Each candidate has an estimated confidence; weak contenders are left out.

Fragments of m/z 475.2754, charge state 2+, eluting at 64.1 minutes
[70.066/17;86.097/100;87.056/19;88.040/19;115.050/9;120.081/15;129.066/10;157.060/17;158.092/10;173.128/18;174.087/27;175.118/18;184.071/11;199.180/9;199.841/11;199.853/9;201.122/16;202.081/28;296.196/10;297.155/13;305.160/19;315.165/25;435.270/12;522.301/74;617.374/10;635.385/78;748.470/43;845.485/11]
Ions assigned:
* 175.12 = y1+ +R
* 435.27 = y3+ +LF
* 522.30 = y4+ +S
* 635.39 = y5+ +L
* 748.47 = y6+ +L
* 202.08 = b2+ +NS
* 315.17 = b3+ +L
* 158.09 = y1-NH3+
* 305.16 = y2-NH3+
* 617.37 = y5-H2O+
* 184.07 = b2-H2O+
* 297.16 = b3-H2O+
* 87.06 = a1+
* 174.09 = a2+
* 173.13 = SL-CO internal
* 201.12 = SL internal
* 86.10 = imm. L/I
* 120.08 = imm. F
Likeliest peptide: NSLLSLFR
Est. probability: 0.99
Calculated mass: 948.5393 Da
Error: -3.2 ppm
Bonds covered: 5 of 7
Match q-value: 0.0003
Source protein: SLC3A2 protein (SLC3A2, Q08DL0)
Protein positions: 459-466
Protein's organism: Bos taurus
Order not shown by the fragments: N1-S2, L6-F7

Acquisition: The analysed material came from Bos taurus. The sample: strain: TBL20 (BL20 infected with Theileria annulata Hissar); material: extracellular vesicles from culture supernatant; treatment: Theileria annulata infection; time: 12 hours conditioning; medium: RPMI with 20% EV-depleted fetal calf serum; extract: ultracentrifugation EV pellet, tryptic digest. Cleavage enzyme: trypsin. These spectra were measured on Q Exactive.